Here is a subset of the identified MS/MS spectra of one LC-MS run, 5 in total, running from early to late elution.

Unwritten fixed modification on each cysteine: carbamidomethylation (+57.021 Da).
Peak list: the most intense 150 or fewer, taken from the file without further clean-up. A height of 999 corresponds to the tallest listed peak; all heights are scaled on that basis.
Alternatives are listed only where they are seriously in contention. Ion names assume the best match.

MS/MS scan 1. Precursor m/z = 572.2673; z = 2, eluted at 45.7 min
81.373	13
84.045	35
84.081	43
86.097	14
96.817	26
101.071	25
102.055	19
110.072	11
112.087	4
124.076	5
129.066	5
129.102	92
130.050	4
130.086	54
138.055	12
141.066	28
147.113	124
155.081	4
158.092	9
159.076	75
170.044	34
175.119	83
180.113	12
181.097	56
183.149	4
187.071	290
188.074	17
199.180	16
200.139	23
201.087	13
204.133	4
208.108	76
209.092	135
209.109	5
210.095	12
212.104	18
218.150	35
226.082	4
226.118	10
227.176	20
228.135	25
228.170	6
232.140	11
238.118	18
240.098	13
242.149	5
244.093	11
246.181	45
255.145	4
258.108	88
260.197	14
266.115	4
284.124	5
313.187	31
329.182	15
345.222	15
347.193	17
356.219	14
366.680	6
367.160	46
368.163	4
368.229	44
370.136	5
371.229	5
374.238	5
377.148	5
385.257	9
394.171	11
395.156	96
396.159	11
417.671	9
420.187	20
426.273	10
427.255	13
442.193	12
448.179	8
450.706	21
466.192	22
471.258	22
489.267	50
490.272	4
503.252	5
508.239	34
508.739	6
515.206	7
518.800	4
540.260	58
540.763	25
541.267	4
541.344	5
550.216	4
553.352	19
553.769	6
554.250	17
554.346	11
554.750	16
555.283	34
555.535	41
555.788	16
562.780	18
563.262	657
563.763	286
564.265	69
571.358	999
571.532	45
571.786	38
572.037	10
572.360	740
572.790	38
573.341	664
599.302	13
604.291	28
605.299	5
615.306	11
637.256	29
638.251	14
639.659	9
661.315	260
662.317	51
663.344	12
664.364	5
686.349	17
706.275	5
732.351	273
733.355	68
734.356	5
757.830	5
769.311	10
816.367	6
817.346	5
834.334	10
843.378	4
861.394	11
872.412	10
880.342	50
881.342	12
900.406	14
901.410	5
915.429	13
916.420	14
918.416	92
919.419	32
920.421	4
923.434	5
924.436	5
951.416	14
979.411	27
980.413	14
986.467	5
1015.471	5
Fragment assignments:
m/z 147.113: y(1)
m/z 246.181: y(2)
m/z 374.238: y(3)
m/z 489.267: y(4)
m/z 604.291: y(5)
m/z 661.315: y(6)
m/z 732.351: y(7)
m/z 366.680: y(7)^2
m/z 861.394: y(8)
m/z 918.416: y(9)
m/z 1015.471: y(10)
m/z 508.239: y(10)^2
m/z 226.118: b(2)
m/z 129.102: y(1)-18
m/z 130.086: y(1)-17
m/z 228.170: y(2)-18
m/z 471.258: y(4)-18
m/z 843.378: y(8)-18
m/z 900.406: y(9)-18
m/z 450.706: y(9)-18^2
m/z 208.108: b(2)-18
m/z 209.092: b(2)-17
m/z 266.115: b(3)-17
m/z 394.171: b(4)-18
m/z 395.156: b(4)-17
m/z 466.192: b(5)-17
m/z 637.256: b(7)-18
m/z 880.342: b(9)-18
m/z 979.411: b(10)-18
m/z 101.071: a(1)
m/z 255.145: a(3)
m/z 563.262: prec-18^2
m/z 129.066: int. AG
m/z 155.081: int. PG
m/z 159.076: int. GE-28
m/z 187.071: int. GE
m/z 200.139: int. QV-28
m/z 201.087: int. EA
m/z 226.082: int. S[Formyl]Q-18
m/z 228.135: int. QV
m/z 240.098: int. GEA-18
m/z 244.093: int. S[Formyl]Q
m/z 258.108: int. GEA
m/z 284.124: int. PGE
m/z 84.045: imm. E-18
m/z 84.081: imm. K-17
m/z 102.055: imm. E
m/z 188.074: int. GE+i
m/z 209.109: b(2)-18+i
m/z 210.095: b(2)-17+i
m/z 396.159: b(4)-17+i
m/z 490.272: y(4)+i
m/z 508.739: y(10)^2+i
m/z 563.763: prec-18^2+i
m/z 564.265: prec-18^2+2i
m/z 605.299: y(5)+i
m/z 662.317: y(6)+i
m/z 733.355: y(7)+i
m/z 734.356: y(7)+2i
m/z 881.342: b(9)-18+i
m/z 901.410: y(9)-18+i
m/z 919.419: y(9)+i
m/z 920.421: y(9)+2i
m/z 980.413: b(10)-18+i
Leading candidate: QPGEAGDS[Formyl]QVK
Match probability: 90%
Lower-ranked matches: none in contention
Modified residues: formylation on S8
Elemental formula: C46H74N14O20
Bonds covered: 10 of 10

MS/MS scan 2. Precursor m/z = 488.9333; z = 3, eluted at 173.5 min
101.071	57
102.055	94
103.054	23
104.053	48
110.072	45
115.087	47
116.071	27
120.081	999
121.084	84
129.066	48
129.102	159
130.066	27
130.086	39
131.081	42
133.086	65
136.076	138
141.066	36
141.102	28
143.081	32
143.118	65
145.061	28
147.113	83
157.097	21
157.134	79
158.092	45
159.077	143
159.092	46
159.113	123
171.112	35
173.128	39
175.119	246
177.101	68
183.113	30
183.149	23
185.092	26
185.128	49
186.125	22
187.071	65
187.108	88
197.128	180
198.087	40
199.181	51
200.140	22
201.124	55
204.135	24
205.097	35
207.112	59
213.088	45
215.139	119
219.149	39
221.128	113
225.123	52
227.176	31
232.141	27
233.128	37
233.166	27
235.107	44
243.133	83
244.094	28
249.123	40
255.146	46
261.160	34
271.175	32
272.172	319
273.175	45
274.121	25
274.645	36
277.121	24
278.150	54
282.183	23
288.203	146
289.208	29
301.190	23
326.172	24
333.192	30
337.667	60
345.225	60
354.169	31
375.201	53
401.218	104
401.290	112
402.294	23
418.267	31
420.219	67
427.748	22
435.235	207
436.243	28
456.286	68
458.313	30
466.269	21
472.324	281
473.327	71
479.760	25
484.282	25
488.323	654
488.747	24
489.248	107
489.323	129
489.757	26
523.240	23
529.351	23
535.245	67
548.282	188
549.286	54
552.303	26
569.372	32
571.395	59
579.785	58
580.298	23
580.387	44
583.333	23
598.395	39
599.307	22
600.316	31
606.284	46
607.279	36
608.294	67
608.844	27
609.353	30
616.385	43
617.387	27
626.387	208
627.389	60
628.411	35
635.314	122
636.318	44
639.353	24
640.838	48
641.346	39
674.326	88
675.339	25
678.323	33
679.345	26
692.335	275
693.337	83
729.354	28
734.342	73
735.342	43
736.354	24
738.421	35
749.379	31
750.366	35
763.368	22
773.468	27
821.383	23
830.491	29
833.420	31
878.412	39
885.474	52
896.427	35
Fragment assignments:
m/z 175.119: y(1)
m/z 272.172: y(2)
m/z 401.218: y(3)
m/z 548.282: y(4)
m/z 274.645: y(4)^2
m/z 635.314: y(5)
m/z 692.335: y(6)
m/z 896.427: y(8)
m/z 456.286: b(4)
m/z 569.372: b(5)
m/z 626.387: b(6)
m/z 773.468: b(7)
m/z 158.092: y(1)-17
m/z 255.146: y(2)-17
m/z 674.326: y(6)-18
m/z 337.667: y(6)-18^2
m/z 821.383: y(7)-18
m/z 878.412: y(8)-18
m/z 326.172: b(3)-17
m/z 609.353: b(6)-17
m/z 598.395: a(6)
m/z 375.201: int. LGFG
m/z 102.055: imm. E
m/z 120.081: imm. F
m/z 121.084: imm. F+i
m/z 273.175: y(2)+i
m/z 549.286: y(4)+i
m/z 627.389: b(6)+i
m/z 636.318: y(5)+i
m/z 693.337: y(6)+i
Leading candidate: KVS[Formyl]ILGFGSFEPR
Match probability: 85%
Lower-ranked matches: none in contention
Modified residues: formylation on S3
Elemental formula: C68H105N17O19
Bonds covered: 9 of 12

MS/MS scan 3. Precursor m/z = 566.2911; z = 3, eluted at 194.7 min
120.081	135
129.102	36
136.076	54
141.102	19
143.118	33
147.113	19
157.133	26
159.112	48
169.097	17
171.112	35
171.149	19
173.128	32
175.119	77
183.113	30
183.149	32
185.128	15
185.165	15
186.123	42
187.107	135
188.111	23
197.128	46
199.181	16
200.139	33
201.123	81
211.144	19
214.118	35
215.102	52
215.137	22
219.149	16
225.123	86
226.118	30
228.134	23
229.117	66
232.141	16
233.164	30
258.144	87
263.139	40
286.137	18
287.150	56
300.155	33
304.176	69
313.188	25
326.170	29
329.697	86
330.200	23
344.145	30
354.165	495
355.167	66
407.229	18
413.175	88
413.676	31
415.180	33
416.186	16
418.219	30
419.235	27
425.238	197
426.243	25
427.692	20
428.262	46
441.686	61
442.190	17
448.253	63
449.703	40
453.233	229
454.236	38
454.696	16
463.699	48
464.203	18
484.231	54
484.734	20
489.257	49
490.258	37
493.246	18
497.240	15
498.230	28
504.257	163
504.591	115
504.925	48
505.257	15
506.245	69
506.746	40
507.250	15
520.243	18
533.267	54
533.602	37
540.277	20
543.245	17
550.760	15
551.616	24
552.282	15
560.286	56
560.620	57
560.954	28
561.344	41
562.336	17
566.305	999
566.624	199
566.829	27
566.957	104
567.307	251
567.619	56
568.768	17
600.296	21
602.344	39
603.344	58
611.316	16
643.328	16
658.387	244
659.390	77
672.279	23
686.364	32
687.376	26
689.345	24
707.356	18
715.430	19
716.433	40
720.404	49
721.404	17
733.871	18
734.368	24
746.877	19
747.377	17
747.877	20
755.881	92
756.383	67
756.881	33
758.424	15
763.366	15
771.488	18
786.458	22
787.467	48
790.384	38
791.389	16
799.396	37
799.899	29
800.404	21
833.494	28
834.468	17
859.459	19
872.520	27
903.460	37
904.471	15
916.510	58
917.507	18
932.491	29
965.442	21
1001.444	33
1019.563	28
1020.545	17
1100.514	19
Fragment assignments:
m/z 175.119: y(1)
m/z 448.253: y(4)
m/z 658.387: y(6)
m/z 329.697: y(6)^2
m/z 872.520: y(8)
m/z 643.328: y(11)^2
m/z 707.356: y(12)^2
m/z 755.881: y(13)^2
m/z 504.257: y(13)^3
m/z 799.396: y(14)^2
m/z 533.267: y(14)^3
m/z 187.107: b(2)
m/z 746.877: y(13)-18^2
m/z 169.097: b(2)-18
m/z 159.112: a(2)
m/z 560.286: prec-18^3
m/z 120.081: imm. F
m/z 188.111: b(2)+i
m/z 330.200: y(6)^2+i
m/z 504.591: y(13)^3+i
m/z 504.925: y(13)^3+2i
m/z 505.257: y(13)^3+3i
m/z 533.602: y(14)^3+i
m/z 560.620: prec-18^3+i
m/z 560.954: prec-18^3+2i
m/z 659.390: y(6)+i
m/z 747.377: y(13)-18^2+i
m/z 747.877: y(13)-18^2+2i
m/z 756.383: y(13)^2+i
m/z 756.881: y(13)^2+2i
m/z 799.899: y(14)^2+i
m/z 800.404: y(14)^2+2i
Leading candidate: VSPQLFDTLPLSSVR + a calcium ion in place of two protons (+37.947 Da) (site open)
Match probability: 90%
Lower-ranked matches: none in contention

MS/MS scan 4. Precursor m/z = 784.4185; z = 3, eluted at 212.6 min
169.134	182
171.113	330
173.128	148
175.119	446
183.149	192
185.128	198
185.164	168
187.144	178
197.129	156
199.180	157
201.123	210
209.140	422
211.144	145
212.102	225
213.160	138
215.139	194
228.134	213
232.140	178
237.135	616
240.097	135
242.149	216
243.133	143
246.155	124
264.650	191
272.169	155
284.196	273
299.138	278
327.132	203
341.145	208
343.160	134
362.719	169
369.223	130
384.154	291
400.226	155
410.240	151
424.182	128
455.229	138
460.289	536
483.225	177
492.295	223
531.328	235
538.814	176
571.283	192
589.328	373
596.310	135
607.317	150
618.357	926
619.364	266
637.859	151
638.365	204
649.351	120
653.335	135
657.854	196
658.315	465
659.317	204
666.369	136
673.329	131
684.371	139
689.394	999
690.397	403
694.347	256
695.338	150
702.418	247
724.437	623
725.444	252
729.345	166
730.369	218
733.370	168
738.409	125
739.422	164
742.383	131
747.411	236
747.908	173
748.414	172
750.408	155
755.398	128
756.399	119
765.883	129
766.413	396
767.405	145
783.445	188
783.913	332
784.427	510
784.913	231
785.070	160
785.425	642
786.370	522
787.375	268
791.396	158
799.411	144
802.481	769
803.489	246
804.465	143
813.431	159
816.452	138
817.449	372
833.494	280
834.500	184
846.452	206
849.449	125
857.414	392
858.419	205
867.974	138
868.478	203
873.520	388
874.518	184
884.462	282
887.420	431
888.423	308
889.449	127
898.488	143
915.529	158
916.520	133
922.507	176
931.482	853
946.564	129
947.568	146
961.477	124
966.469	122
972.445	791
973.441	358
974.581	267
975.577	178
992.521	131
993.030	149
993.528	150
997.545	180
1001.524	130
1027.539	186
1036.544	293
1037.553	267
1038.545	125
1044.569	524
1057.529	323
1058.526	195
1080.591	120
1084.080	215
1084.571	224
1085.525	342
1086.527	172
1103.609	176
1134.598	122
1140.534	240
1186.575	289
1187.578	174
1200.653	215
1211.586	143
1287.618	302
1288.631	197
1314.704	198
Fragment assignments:
m/z 175.119: y(1)
m/z 460.289: y(4)
m/z 531.328: y(5)
m/z 618.357: y(6)
m/z 689.394: y(7)
m/z 802.481: y(8)
m/z 873.520: y(9)
m/z 974.581: y(10)
m/z 1103.609: y(11)
m/z 1314.704: y(13)
m/z 657.854: y(13)^2
m/z 327.132: b(2)
m/z 384.154: b(3)
m/z 483.225: b(4)
m/z 596.310: b(5)
m/z 653.335: b(6)
m/z 766.413: b(7)
m/z 922.507: b(9)
m/z 1036.544: b(10)
m/z 649.351: y(13)-17^2
m/z 755.398: y(15)-18^2
m/z 299.138: a(2)
m/z 455.229: a(4)
m/z 228.134: int. GLG
m/z 284.196: int. LGL
m/z 341.145: int. PNE
m/z 619.364: y(6)+i
m/z 690.397: y(7)+i
m/z 803.489: y(8)+i
m/z 874.518: y(9)+i
m/z 975.577: y(10)+i
m/z 1037.553: b(10)+i
Leading candidate: YYGVLGLGVNPNETALASAALTR at M+1
Match probability: 99%
Lower-ranked matches: none in contention
Modified residues: none
Elemental formula: C105H168N28O33
Bonds covered: 17 of 22

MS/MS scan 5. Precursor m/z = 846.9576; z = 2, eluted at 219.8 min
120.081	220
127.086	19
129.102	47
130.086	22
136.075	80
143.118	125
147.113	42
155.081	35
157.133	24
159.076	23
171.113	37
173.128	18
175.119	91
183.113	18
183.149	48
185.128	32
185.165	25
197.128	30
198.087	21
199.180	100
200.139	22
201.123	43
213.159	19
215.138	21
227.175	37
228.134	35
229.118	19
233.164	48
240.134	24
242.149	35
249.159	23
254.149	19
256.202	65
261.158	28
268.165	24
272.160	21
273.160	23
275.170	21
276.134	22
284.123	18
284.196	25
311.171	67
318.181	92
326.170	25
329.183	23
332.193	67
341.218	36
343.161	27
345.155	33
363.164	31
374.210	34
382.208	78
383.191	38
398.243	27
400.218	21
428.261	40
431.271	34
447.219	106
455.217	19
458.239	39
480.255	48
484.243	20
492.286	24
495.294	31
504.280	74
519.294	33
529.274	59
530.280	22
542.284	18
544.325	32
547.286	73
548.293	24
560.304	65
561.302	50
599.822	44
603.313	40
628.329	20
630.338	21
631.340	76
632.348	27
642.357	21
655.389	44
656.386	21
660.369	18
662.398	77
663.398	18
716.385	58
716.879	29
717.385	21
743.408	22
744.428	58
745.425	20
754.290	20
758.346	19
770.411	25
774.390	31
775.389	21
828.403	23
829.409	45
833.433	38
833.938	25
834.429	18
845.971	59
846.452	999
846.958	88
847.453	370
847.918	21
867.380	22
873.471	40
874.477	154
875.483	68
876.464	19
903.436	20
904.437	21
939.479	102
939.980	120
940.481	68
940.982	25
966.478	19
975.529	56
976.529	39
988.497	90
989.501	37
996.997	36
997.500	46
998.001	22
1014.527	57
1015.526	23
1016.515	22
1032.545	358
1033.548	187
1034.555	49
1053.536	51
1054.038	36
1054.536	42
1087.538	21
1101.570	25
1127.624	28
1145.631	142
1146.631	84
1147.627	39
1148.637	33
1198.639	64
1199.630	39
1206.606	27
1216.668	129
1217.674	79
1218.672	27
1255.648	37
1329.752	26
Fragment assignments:
m/z 175.119: y(1)
m/z 662.398: y(6)
m/z 874.477: y(8)
m/z 975.529: y(9)
m/z 1032.545: y(10)
m/z 1145.631: y(11)
m/z 1216.668: y(12)
m/z 1329.752: y(13)
m/z 276.134: b(3)
m/z 363.164: b(4)
m/z 547.286: b(6)
m/z 660.369: b(7)
m/z 1087.538: b(12)
m/z 1014.527: y(10)-18
m/z 1127.624: y(11)-18
m/z 345.155: b(4)-18
m/z 458.239: b(5)-18
m/z 529.274: b(6)-18
m/z 642.357: b(7)-18
m/z 519.294: a(6)
m/z 242.149: int. AIG
m/z 254.149: int. SLA-18
m/z 272.160: int. SLA
m/z 318.181: int. GLF
m/z 383.191: int. PDGL
m/z 120.081: imm. F
m/z 530.280: b(6)-18+i
m/z 548.293: b(6)+i
m/z 663.398: y(6)+i
m/z 875.483: y(8)+i
m/z 976.529: y(9)+i
m/z 1015.526: y(10)-18+i
m/z 1033.548: y(10)+i
m/z 1034.555: y(10)+2i
m/z 1146.631: y(11)+i
m/z 1147.627: y(11)+2i
m/z 1148.637: y(11)+3i
m/z 1217.674: y(12)+i
m/z 1218.672: y(12)+2i
Leading candidate: GAFSLAIGTPDGLFAVR at M+1
Match probability: 99%
Lower-ranked matches: none in contention
Modified residues: none
Elemental formula: C78H122N20O22
Bonds covered: 10 of 16

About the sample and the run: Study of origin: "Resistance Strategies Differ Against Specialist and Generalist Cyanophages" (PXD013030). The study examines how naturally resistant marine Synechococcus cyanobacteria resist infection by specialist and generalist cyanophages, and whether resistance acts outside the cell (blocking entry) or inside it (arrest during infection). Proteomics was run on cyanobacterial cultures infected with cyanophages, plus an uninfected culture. Recorded for this sample: organism: Synechococcus; treatment: uninfected. The digestion used trypsin. Run on Q Exactive, fragmented with HCD.